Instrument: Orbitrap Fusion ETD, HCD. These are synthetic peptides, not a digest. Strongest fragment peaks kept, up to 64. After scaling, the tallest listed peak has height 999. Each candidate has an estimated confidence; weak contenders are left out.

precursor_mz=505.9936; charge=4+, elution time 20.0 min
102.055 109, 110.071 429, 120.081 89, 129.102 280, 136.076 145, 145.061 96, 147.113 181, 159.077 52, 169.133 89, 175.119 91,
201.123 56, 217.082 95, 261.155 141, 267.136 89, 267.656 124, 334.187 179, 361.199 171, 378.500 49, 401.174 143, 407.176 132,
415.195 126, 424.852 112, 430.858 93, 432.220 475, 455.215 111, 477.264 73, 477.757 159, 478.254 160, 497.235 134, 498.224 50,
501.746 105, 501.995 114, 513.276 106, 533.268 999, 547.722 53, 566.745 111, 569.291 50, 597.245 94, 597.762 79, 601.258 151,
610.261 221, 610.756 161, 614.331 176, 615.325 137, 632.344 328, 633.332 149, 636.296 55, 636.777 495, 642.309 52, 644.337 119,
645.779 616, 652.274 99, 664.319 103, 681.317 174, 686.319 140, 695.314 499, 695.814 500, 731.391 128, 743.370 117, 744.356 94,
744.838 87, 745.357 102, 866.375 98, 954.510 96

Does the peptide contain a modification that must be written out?
Affirmative: carbamidomethylation on C6.

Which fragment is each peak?
y1 +K 147.11, y2 +N 261.16, y4 +GN 432.22, y5 +T 533.27, y5 2+ 267.14, y6 +V 632.34, y13 2+ 664.32, b3 +PVH 334.19, b5 2+ +LS 267.66, b8 +C(cam)GD 866.38, b9 2+ +E 498.22, b10 2+ +H 566.75, b11 2+ +S 610.26, b11 3+ 407.18, b12 2+ +A 645.78, b12 3+ 430.86, b13 2+ +V 695.31, b14 2+ +V 744.84, y1-H2O 129.10, y4-NH3 415.20, y6-H2O 614.33, y11-H2O 2+ 569.29, b11-H2O 2+ 601.26, b12-H2O 2+ 636.78, b13-H2O 2+ 686.32, a2 169.13, int. SA 159.08, int. LS 201.12, E immonium 102.06, H immonium 110.07, b11 2+ iso1 610.76, y6-H2O iso1 615.33, b13 2+ iso1 695.81

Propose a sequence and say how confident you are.
PVHLSC(cam)GDEHSAVVTGNNK - almost certain

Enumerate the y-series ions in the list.
y1, y2, y4, y5, y6 and y13.

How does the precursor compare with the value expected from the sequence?
From the calculated m/z, 505.9931, an error of +1.0 ppm follows.